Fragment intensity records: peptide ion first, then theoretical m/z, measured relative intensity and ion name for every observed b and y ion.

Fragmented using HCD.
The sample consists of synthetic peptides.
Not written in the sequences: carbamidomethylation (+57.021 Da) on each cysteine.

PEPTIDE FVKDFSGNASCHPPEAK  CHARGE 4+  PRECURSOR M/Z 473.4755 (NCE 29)
(996.457,3.0%) y9
(925.420,7.0%) y8
(895.431,4.0%) b8
(838.388,6.0%) y7
(781.388,10.0%) b7
(758.828,16.0%) y14++
(724.366,5.0%) b6
(701.314,7.0%) y13++
(678.357,14.0%) y6
(637.334,13.0%) b5
(627.780,12.0%) y12++
(584.264,47.0%) y11++
(581.942,14.0%) y16+++
(555.753,25.0%) y10++
(548.919,37.0%) y15+++
(541.298,100.0%) y5
(498.732,49.0%) y9++
(490.266,10.0%) b4
(483.738,2.0%) b9++
(463.213,47.0%) y8++
(448.219,5.0%) b8++
(444.245,16.0%) y4
(419.697,17.0%) y7++
(391.198,7.0%) b7++
(370.838,3.0%) y10+++
(362.687,5.0%) b6++
(347.193,2.0%) y3
(339.682,15.0%) y6++
(332.824,3.0%) y9+++
(309.145,1.0%) y8+++
(271.153,16.0%) y5++
(247.144,16.0%) b2
(218.150,47.0%) y2
(147.113,18.0%) y1

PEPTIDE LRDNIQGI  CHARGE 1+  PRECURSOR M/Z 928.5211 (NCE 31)
(815.437,100.0%) y7
(797.426,4.0%) b7
(740.405,6.0%) b6
(612.346,5.0%) b5
(499.262,7.0%) b4
(385.219,19.0%) b3
(317.182,4.0%) y3
(270.192,8.0%) b2

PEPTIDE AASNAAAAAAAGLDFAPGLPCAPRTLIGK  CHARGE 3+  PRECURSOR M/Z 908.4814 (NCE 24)
(1379.783,40.9%) y13
(1344.654,9.1%) b16
(1291.181,9.1%) y27++
(1260.655,9.1%) b27++
(1247.665,9.1%) y26++
(1190.644,40.9%) y25++
(1155.125,81.8%) y24++
(1126.549,13.6%) b14
(1119.607,100.0%) y23++
(1112.625,45.5%) y10
(1084.088,68.2%) y22++
(1048.570,68.2%) y21++
(1013.051,54.5%) y20++
(1011.522,4.5%) b13
(977.533,50.0%) y19++
(942.014,50.0%) y18++
(913.503,13.6%) y17++
(898.438,9.1%) b12
(856.961,13.6%) y16++
(841.416,13.6%) b11
(784.504,4.5%) y7
(770.379,9.1%) b10
(725.914,9.1%) y14++
(699.342,13.6%) b9
(690.395,36.4%) y13++
(628.305,18.2%) b8
(557.268,13.6%) b7
(556.816,22.7%) y10++
(486.231,13.6%) b6
(415.194,31.8%) b5
(344.156,22.7%) b4
(143.081,13.6%) b2

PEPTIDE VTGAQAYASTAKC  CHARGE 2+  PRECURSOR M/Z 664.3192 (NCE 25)
(1228.563,15.0%) y12
(1149.590,7.0%) b12
(1127.515,94.0%) y11
(1070.494,13.0%) y10
(1021.495,10.0%) b11
(999.456,57.0%) y9
(950.458,4.0%) b10
(871.398,96.0%) y8
(849.410,4.0%) b9
(800.361,100.0%) y7
(762.378,14.0%) b8
(691.341,20.0%) b7
(637.297,93.0%) y6
(614.785,69.0%) y12++
(575.299,4.0%) b12++
(566.260,71.0%) y5
(564.261,16.0%) y11++
(535.750,5.0%) y10++
(528.278,38.0%) b6
(500.232,11.0%) y9++
(479.228,30.0%) y4
(457.241,40.0%) b5
(378.181,30.0%) y3
(329.182,50.0%) b4
(307.143,47.0%) y2
(258.145,22.0%) b3
(201.123,91.0%) b2
(179.048,63.0%) y1